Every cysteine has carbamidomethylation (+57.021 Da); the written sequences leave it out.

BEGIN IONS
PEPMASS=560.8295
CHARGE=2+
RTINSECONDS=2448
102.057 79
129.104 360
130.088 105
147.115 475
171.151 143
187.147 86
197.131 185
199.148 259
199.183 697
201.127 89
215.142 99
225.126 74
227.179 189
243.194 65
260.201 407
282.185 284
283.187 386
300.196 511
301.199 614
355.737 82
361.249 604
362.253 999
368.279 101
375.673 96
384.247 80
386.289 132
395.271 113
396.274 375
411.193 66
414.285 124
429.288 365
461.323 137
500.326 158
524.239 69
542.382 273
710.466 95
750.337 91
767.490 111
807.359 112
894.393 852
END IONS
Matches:
1) (-17.03)-QIEGPLAPGKK	0.99
Modifications: cyclisation to pyroglutamate on the N-terminus
Monoisotopic mass: 1119.6288 Da
Intensity explained: 22%
Bond coverage: 6 of 10
Source protein: Orotate phosphoribosyltransferase (pyrE, A0A1D2LXV8)
Residues the ladder does not order: Q1-I2, P5-L6, P8-K10
Matched peaks:
y1: 147.115
y4: 429.288
y1-H2O: 129.104
a2: 197.131
y5: 500.326
y8: 767.490
y1-NH3: 130.088
y7: 710.466
y7^2: 355.737
y8^2: 384.247
Imm-E: 102.057
b2: 225.126
b4: 411.193
Looks chimeric with: IISGPEMMSR (2+, m/z 560.79): b2 227.179, y4 524.239, y6 750.337, y7 807.359, y8 894.393

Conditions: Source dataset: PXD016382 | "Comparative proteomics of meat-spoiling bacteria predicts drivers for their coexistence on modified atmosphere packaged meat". Recorded for this sample: material: bacterial cells; medium: meat simulation medium; time: exponential growth phase. Digestion of the proteins employed trypsin. Recorded with HCD fragmentation (instrument: Q Exactive HF-X).